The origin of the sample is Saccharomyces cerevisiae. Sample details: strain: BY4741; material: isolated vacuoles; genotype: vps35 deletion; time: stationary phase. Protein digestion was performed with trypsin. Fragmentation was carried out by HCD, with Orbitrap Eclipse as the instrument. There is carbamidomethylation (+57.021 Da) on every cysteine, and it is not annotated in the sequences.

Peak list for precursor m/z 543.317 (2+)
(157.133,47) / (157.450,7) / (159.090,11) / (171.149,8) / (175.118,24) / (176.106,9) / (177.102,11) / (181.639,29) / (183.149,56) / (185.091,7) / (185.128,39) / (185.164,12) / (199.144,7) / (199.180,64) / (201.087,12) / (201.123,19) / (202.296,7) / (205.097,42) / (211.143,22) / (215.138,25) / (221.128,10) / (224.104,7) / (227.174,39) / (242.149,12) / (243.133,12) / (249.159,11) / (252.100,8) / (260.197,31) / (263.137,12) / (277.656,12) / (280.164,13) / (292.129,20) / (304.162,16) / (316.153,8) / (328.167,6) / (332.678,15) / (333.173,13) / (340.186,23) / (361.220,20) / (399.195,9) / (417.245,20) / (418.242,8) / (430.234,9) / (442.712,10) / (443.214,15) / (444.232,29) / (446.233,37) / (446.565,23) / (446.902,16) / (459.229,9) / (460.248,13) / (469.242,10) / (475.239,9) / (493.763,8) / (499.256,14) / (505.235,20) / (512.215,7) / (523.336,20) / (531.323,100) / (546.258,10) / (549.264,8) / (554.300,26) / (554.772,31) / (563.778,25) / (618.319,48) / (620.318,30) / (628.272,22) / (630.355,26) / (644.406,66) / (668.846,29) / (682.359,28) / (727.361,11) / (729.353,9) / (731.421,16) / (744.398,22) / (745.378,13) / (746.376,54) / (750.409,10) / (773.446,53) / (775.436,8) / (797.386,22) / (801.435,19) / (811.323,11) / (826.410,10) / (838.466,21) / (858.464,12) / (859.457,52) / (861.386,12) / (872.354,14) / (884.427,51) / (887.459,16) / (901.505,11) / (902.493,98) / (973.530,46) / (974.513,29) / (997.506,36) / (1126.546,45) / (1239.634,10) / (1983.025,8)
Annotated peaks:
* 199.180 = a2
* 746.376 = y6
* 859.457 = y7
* 618.319 = y5
* 227.174 = b2
* 175.118 = y1
* 505.235 = y4
* 304.162 = y2
* 729.353 = y6-NH3
* 430.234 = y7 2+
Putative peptide: LLIQLSNER [99%]
Elemental formula: C47H84N14O15; Calculated monoisotopic mass: 1084.6241 Da; Intensity explained: 15%; Bond coverage: 6 of 8; Protein match: Factor arrest protein 8 (FAR8, Q05040); Protein positions: 413-421; Organism: Saccharomyces cerevisiae
Further peaks fit a co-eluting peptide: FGSPIELSDQHIER, charge 3, m/z 543.27; its peaks: b2 205.097, b3 292.129, y3 417.245, y4 554.300, y5 682.359, y6 797.386, y8 997.506, y9 1126.546, y10 1239.634